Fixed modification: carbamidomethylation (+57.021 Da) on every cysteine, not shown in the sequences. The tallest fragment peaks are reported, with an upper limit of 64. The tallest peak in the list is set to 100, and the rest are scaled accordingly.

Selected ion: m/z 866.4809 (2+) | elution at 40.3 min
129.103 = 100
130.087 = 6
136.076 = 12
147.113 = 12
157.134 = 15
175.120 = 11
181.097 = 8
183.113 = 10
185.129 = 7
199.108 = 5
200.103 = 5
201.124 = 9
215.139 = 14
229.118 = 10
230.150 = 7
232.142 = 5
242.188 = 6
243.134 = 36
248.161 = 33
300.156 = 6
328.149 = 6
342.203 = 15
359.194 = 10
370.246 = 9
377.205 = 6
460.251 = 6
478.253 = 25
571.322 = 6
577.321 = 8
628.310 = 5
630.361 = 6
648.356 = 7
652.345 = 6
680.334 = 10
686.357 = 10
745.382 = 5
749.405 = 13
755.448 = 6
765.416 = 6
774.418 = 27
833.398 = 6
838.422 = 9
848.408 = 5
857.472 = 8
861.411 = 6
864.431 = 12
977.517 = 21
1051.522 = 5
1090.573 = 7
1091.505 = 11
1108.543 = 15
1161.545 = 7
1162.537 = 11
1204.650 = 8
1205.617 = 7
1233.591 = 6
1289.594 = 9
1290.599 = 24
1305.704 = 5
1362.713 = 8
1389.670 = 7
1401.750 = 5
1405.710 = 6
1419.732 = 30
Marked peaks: 147.113 (y1 +K), 248.161 (y2 +T), 377.205 (y3 +E), 478.253 (y4 +T), 577.321 (y5 +V), 648.356 (y6 +A), 749.405 (y7 +T), 864.431 (y8 +D), 977.517 (y9 +L), 1204.650 (y11 +NI), 1305.704 (y12 +T), 1362.713 (y13 +G), 1419.732 (y14 +G), 774.418 (y15^2 +K), 185.129 (b2 +AL), 370.246 (b4 +KG), 755.448 (b8), 129.103 (y1-H2O), 130.087 (y1-NH3), 230.150 (y2-H2O), 359.194 (y3-H2O), 765.416 (y15-H2O^2), 157.134 (a2), 857.472 (precursor-H2O^2)
Possible sequences:
1. ALKGGTNILDTAVTETK (high, 99%)
Chemical formula: C74H130N20O27
Theoretical neutral mass: 1730.9414 Da
Error: +3.4 ppm
Bond coverage: 14 of 16
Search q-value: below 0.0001
Source protein: Alanine--tRNA ligase (alaS, A0ABY6I5S0)
Position in protein: 367-383
Order not fixed by the main ion series: A1-L2, N7-I8
Probable second peptide in the scan: IEVVGAATEDDAVEVGR, 2+, precursor 865.44. Ions: 175.120 (y1), 232.142 (y2), 243.134 (b2), 342.203 (b3), 460.251 (y4), 630.361 (y6), 745.382 (y7), 1161.545 (y11), 1289.594 (y13)

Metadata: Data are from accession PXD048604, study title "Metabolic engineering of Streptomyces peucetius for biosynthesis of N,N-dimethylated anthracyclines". The sample originates from Streptomyces peucetius subsp. caesius. Proteolysis was carried out with trypsin. Which instrument and fragmentation? Q Exactive HF and HCD.